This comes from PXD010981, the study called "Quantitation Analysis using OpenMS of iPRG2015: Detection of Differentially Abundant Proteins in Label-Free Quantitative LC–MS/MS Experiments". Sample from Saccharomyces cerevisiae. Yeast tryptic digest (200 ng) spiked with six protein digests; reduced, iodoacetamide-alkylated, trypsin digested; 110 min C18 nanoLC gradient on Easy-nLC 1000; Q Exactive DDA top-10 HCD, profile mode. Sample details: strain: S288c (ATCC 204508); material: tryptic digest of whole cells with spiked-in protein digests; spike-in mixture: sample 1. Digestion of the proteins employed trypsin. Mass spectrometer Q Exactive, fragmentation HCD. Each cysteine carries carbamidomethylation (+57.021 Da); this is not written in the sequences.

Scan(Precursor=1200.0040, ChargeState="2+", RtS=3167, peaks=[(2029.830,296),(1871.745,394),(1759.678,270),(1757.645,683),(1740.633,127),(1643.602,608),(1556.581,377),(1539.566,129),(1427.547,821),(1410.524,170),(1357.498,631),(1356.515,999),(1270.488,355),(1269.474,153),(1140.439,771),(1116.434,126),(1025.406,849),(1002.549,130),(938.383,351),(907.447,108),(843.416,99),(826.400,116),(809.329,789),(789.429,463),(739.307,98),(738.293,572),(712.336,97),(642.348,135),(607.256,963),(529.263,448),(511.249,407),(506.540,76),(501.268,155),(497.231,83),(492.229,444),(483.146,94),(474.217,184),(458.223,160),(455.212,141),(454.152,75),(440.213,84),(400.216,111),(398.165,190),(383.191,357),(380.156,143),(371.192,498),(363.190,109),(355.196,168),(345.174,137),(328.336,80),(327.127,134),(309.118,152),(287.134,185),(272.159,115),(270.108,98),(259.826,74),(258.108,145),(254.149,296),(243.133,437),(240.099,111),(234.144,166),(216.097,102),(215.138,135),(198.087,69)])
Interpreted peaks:
int QS-H2O: 198.09
a2: 215.14
int QS: 216.10
y2: 234.14
int EQ-H2O: 240.10
b2: 243.13
int SAL-H2O: 254.15
int EQ: 258.11
int SAL: 272.16
int QSA: 287.13
y3-H2O: 345.17
y3: 363.19
b3: 371.19
int QSAL: 400.22
b4-H2O: 440.21
b4: 458.22
y4-H2O: 474.22
y4: 492.23
a5: 501.27
b5-H2O: 511.25
b5: 529.26
y5: 607.26
b6: 642.35
y6: 738.29
y7: 809.33
b8-NH3: 826.40
b8: 843.42
y8: 938.38
y9: 1025.41
y10: 1140.44
y11: 1269.47
y12: 1356.52
y13-NH3: 1410.52
y13: 1427.55
y14-NH3: 1539.57
y14: 1556.58
y15: 1643.60
y16-NH3: 1740.63
y16: 1757.65
Top candidate: LEQSALNSEASEDSEAMDEESK (confidence 99%)
Calculated monoisotopic mass: 2397.9966 Da
Backbone bonds with an ion: 19 of 21
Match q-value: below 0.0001
Taxon: Saccharomyces cerevisiae
Precursor neutral mass: 2397.993 Da
Order taken from the database: L1-E2, S21-K22